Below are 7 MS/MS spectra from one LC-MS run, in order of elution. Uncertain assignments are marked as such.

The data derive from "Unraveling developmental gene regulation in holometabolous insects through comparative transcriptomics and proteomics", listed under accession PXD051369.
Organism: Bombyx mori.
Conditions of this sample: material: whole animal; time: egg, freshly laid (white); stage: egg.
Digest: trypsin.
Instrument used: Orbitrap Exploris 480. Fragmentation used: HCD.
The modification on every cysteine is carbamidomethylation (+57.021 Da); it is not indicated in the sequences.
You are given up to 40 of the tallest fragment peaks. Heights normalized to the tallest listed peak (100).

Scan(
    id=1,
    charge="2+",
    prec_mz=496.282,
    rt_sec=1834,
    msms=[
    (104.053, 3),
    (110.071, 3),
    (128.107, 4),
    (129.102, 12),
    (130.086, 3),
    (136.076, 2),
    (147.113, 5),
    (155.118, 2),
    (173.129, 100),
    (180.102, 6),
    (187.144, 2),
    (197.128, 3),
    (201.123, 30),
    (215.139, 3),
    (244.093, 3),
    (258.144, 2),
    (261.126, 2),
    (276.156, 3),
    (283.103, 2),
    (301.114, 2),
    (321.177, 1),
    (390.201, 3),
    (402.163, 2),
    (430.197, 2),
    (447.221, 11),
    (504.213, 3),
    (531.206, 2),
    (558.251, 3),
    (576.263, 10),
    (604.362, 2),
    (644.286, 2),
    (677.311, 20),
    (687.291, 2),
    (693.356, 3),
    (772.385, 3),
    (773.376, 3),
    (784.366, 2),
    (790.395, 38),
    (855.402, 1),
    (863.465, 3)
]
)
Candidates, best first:
* KGIGPAYSAK (90%)
Peak assignments:
- 147.113: y1
- 693.356: y7
- 863.465: y9
- 129.102: y1-18
- 130.086: y1-17
- 201.123: y2-17
- 136.076: imm(Y)
Probable second peptide in the scan: TVLTEGNEK (2+, m/z 495.76): y2 276.156, y3 390.201, y4 447.221, y5 576.263, y6 677.311, y7 790.395

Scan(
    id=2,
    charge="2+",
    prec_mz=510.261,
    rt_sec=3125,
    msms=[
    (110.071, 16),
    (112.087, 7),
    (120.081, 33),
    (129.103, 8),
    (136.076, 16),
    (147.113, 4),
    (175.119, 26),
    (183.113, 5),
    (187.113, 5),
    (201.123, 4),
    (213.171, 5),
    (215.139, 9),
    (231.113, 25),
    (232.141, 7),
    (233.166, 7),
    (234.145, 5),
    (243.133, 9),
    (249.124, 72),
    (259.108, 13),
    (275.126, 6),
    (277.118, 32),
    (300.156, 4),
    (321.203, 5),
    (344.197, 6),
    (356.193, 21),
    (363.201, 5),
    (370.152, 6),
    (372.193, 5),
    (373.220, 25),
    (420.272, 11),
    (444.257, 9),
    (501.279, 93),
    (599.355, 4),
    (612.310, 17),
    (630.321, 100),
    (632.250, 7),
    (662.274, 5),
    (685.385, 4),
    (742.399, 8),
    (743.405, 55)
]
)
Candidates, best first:
* EFIEGAPTR (99%)
Peak assignments:
- 175.119: y1
- 373.220: y3
- 444.257: y4
- 501.279: y5
- 630.321: y6
- 743.405: y7
- 277.118: b2
- 356.193: y3-17
- 612.310: y6-18
- 363.201: y7-18^2
- 259.108: b2-18
- 372.193: b3-18
- 249.124: a2
- 215.139: internal-IE-28
- 243.133: internal-IE
- 300.156: internal-IEG
- 112.087: imm(R-17)
- 120.081: imm(F)

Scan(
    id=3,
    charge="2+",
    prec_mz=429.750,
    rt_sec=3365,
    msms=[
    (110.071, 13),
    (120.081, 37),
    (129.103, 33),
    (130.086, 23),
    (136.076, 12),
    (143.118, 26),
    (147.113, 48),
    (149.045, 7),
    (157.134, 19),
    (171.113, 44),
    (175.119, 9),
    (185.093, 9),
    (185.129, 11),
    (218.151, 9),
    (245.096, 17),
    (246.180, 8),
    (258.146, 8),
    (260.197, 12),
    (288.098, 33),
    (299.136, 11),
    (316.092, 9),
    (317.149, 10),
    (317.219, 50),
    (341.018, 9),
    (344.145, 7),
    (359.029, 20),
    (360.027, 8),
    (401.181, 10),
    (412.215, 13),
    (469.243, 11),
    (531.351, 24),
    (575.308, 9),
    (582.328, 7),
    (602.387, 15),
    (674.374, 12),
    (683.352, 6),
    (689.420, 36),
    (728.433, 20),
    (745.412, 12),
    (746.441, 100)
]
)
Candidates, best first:
* LAVDEIAK (99%)
Peak assignments:
- 147.113: y1
- 218.151: y2
- 575.308: y5
- 674.374: y6
- 745.412: y7
- 185.129: b2
- 129.103: y1-18
- 130.086: y1-17
- 157.134: a2

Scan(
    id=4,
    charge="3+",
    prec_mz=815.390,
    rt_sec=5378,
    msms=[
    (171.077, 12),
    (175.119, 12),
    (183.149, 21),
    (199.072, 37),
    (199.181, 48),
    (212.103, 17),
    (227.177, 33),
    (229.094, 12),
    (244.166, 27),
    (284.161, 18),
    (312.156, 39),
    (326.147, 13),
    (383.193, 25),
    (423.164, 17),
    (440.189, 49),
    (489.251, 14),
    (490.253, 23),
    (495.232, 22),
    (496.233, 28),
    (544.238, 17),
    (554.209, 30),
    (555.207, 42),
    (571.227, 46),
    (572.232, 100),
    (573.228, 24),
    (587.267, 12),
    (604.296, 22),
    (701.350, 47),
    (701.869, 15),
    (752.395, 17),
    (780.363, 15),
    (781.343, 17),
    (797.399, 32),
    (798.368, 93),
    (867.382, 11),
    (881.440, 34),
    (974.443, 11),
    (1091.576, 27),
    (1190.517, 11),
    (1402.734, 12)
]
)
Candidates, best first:
* LKWEPPEDDGGEPIESYVVER (60%)
Peak assignments:
- 175.119: y1
- 752.395: y6
- 881.440: y7
- 1091.576: y9
- 489.251: y8-17^2

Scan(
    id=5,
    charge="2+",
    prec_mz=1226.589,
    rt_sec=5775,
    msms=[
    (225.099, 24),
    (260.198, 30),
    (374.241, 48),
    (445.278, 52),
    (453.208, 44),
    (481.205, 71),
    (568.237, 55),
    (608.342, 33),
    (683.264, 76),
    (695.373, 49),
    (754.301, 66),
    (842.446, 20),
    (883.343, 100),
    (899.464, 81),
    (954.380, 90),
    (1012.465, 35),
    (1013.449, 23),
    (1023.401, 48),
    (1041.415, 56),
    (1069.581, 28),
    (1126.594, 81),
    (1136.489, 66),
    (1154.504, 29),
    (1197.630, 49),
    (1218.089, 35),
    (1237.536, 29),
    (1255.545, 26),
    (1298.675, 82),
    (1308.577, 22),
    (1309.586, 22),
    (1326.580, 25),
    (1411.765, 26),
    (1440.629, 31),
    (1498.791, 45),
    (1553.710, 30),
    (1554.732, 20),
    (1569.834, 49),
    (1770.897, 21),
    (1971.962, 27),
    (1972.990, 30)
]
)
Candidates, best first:
* DLDHSDAEASITAGGIGFSYANIK (99%)
Peak assignments:
- 260.198: y2
- 374.241: y3
- 445.278: y4
- 608.342: y5
- 695.373: y6
- 842.446: y7
- 899.464: y8
- 1069.581: y10
- 1126.594: y11
- 1197.630: y12
- 1298.675: y13
- 1411.765: y14
- 1498.791: y15
- 1569.834: y16
- 1971.962: y20
- 481.205: b4
- 568.237: b5
- 683.264: b6
- 754.301: b7
- 883.343: b8
- 954.380: b9
- 1041.415: b10
- 1154.504: b11
- 1255.545: b12
- 1326.580: b13
- 1440.629: b15
- 1553.710: b16
- 1023.401: b10-18
- 1136.489: b11-18
- 1237.536: b12-18
- 1308.577: b13-18
- 453.208: a4
- 225.099: internal-HS
- 1309.586: b13-18 isotope

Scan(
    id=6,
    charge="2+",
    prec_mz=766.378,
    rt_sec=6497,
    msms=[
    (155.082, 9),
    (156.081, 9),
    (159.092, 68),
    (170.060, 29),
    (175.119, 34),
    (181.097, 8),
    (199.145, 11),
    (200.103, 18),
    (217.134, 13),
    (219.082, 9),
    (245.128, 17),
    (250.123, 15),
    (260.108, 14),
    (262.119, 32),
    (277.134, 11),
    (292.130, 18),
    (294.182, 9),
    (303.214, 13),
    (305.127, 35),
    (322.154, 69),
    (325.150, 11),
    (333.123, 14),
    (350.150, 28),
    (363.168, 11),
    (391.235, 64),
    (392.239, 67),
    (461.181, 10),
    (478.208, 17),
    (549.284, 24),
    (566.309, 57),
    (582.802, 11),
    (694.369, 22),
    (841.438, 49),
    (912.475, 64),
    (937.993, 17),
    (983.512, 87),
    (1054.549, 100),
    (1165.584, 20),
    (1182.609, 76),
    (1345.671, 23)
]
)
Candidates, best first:
* WYQAAAFQPFFR (99%)
Peak assignments:
- 175.119: y1
- 566.309: y4
- 694.369: y5
- 841.438: y6
- 912.475: y7
- 983.512: y8
- 1054.549: y9
- 1182.609: y10
- 1345.671: y11
- 350.150: b2
- 478.208: b3
- 549.284: y4-17
- 1165.584: y10-17
- 461.181: b3-17
- 322.154: a2
- 200.103: internal-QA
- 217.134: internal-PF-28
- 245.128: internal-PF
- 292.130: internal-YQ
- 363.168: internal-YQA
- 159.092: imm(W)

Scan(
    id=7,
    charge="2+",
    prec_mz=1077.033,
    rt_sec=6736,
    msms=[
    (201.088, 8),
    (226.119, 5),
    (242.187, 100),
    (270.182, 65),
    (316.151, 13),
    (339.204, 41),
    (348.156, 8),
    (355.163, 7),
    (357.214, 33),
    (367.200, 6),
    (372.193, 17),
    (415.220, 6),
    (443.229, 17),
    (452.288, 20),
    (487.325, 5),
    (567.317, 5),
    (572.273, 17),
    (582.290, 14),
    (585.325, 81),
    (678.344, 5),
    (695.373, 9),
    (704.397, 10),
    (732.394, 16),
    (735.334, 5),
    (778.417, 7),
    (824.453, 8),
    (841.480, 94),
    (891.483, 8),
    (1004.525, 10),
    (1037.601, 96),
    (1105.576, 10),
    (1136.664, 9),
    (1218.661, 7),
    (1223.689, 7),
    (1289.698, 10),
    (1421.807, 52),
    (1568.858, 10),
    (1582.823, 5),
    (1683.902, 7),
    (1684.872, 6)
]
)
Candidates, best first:
* (pyro)-QIFAEYEALTGKDIEDSIK (90%)
Peak assignments:
- 1004.525: y9
- 1105.576: y10
- 1218.661: y11
- 1289.698: y12
- 372.193: b3
- 443.229: b4
- 572.273: b5
- 735.334: b6
- 242.187: y2-18
- 355.163: b3-17